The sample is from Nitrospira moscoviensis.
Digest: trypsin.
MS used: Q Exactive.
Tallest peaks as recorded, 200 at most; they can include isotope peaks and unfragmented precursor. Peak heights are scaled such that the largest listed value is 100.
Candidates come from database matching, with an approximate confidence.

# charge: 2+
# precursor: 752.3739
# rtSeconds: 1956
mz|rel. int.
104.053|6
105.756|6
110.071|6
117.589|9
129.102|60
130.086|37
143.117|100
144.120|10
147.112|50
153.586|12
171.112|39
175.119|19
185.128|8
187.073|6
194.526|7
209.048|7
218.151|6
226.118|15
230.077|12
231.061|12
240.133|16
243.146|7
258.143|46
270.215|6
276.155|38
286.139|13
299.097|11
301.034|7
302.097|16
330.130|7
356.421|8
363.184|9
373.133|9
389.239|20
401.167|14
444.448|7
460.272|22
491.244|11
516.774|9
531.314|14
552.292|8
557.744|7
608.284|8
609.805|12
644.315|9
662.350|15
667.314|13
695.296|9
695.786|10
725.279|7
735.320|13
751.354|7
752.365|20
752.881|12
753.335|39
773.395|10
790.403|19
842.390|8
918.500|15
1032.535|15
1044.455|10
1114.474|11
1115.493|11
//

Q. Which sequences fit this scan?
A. AVDDANKQMAALEK
ID confidence: secure, 99%

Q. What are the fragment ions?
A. y1 at 147.112, y2 at 276.155, y3 at 389.239, y4 at 460.272, y5 at 531.314, y6 at 662.350, y7 at 790.403, y8 at 918.500, y9 at 1032.535, y9²⁺ at 516.774, y10²⁺ at 552.292, y11²⁺ at 609.805, y12²⁺ at 667.314, b2 at 171.112, b3 at 286.139, b4 at 401.167, b8 at 842.390, b10 at 1044.455, b11 at 1115.493, y1-H2O at 129.102, y1-NH3 at 130.086, y7-NH3 at 773.395, a2 at 143.117, a3 at 258.143, precursor²⁺ at 752.365, int(AL) at 185.128, int(DD) at 231.061, int(DDA) at 302.097, Imm-M at 104.053, a2+i at 144.120

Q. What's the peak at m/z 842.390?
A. m/z 842.390 is identified as b8, representing the first 8 residues (AVDDANKQ), charge 1+.

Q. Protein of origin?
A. OmpA-like domain-containing protein (NITMOv2_2507, A0A0K2GD97), residues 151 to 164.

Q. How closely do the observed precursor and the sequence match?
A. The calculated m/z comes out at 752.3772, for an error of -4.4 ppm.